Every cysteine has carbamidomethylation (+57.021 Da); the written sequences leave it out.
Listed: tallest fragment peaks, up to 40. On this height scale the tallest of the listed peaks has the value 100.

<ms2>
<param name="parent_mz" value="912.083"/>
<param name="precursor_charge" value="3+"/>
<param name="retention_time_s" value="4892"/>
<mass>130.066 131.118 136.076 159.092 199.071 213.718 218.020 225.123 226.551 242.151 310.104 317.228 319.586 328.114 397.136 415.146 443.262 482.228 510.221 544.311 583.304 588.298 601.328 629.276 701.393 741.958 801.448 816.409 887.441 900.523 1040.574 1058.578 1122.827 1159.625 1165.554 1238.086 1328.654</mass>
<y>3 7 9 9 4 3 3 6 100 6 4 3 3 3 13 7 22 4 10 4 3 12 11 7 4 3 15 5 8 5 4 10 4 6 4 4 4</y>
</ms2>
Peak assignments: 443.262 -> y4 | 801.448 -> y8 | 397.136 -> b4-H2O | 601.328 -> y6 | 1058.578 -> y11 | 510.221 -> b5-H2O | 159.092 -> imm W | 415.146 -> b4 | 629.276 -> b6 | 1159.625 -> y12 | 900.523 -> y9 | 199.071 -> b2 | 310.104 -> b3-H2O | 1040.574 -> y11-H2O | 544.311 -> y5 | 328.114 -> b3
Proposed peptide: (pyro)-QSESLTDQDSGEEWTGTVSIGTPAQK, probable
Chemical formula: C114H176N30O48
Calculated mass: 2733.2253 Da
From protein: Peptidase A1 domain-containing protein (FOMPIDRAFT_1022155, S8FS77)
Order taken from the database: Q1-S2, L5-T6, D7-W14, G16-T17, S19-I20, P23-K26

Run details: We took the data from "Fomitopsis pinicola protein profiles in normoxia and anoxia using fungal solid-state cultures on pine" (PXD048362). Organism(s): Fomitopsis pinicola. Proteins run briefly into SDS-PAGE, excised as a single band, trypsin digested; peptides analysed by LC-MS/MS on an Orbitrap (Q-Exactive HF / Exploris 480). The peptides come from proteins digested with trypsin. The data come from Orbitrap Exploris 480.